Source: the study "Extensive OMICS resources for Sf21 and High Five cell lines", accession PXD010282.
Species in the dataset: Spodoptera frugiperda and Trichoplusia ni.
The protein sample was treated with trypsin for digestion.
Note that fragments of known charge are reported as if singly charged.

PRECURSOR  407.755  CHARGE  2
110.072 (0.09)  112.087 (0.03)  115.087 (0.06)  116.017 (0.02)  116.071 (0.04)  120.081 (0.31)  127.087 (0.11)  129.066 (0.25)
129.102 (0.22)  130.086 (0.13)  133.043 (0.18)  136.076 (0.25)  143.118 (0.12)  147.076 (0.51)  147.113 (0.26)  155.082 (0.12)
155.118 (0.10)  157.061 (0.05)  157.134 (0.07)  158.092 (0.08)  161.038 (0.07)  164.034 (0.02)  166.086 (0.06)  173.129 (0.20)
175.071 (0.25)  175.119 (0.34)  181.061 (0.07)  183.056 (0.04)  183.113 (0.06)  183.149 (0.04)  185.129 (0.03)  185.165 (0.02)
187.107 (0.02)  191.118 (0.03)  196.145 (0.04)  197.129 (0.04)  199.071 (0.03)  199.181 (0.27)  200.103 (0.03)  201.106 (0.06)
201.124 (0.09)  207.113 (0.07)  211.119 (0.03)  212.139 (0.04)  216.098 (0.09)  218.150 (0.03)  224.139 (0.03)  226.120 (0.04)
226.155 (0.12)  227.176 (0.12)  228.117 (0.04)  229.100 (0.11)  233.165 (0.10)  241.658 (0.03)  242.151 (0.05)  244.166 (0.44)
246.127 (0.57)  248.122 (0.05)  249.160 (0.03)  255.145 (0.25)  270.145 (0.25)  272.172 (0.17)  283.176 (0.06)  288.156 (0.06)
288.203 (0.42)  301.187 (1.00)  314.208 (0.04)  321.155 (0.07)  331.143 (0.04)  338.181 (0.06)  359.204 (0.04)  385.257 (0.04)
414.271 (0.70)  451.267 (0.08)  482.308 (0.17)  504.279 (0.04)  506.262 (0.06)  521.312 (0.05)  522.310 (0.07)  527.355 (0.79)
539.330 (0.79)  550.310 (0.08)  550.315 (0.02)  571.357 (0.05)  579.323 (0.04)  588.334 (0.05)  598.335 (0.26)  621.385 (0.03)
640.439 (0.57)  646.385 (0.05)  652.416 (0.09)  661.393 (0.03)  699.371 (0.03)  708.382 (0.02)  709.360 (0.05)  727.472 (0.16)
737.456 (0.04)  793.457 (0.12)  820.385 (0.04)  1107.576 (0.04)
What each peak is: 301.187 y3, 527.355 y5, 414.271 y4, 640.439 y6, 147.076 a2, 244.166 y2, 147.113 y1, 270.145 b3-H2O, 175.071 b2, 129.102 y1-H2O, 727.472 y7, 130.086 y1-NH3, 226.155 y2-H2O, 288.156 b3, 283.176 y3-H2O, 157.061 b2-H2O, 314.208 int SII
Likeliest peptide: SSIIIGPK (99%)
Modifications: none
Chemical formula: C37H67N9O11
Monoisotopic mass: 813.4960 Da
Bonds covered: 7 of 7
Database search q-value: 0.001
Residues whose order the peaks leave open: none